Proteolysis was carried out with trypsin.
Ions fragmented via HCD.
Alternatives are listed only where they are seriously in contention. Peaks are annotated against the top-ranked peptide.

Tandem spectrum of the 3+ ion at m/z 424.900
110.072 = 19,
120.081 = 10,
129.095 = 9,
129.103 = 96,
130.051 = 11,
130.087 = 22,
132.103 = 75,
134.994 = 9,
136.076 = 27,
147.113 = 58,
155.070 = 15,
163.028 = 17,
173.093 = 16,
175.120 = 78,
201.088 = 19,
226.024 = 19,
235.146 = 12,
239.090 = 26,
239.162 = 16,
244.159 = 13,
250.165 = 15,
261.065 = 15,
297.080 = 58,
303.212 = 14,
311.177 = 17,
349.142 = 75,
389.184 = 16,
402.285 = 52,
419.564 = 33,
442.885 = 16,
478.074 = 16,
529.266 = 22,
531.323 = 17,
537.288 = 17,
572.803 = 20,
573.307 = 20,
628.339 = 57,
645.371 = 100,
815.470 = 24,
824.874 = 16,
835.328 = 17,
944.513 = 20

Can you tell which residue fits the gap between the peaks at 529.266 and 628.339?
Difference 99.073, in line with valine (V) (residue mass 99.068).

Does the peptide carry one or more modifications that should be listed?
No, nothing to report.

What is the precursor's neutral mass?
Multiplying (m/z − 1.00728) by 3 gives a neutral mass of 1271.678 Da.

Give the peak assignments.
{"645.371": "y5+", "175.120": "y1+", "628.339": "b6+", "402.285": "y3+", "815.470": "y7+", "529.266": "b5+", "944.513": "y8+", "573.307": "y10++ M+1", "572.803": "y10++", "531.323": "y4+", "537.288": "y9++", "311.177": "b3-H2O+", "303.212": "y2+"}

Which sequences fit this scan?
KAEEAVNEVKR [90%]

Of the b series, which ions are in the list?
b5 and b6.

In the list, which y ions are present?
y1, y2, y3, y4, y5, y7, y8, y9 and y10.

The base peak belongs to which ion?
Assignment for m/z 645.371: y5+, i.e. the last 5 residues (NEVKR), charge 1+.

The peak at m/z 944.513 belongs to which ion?
You are looking at y8+ at m/z 944.513, which corresponds to the last 8 residues (EAVNEVKR), charge 1+.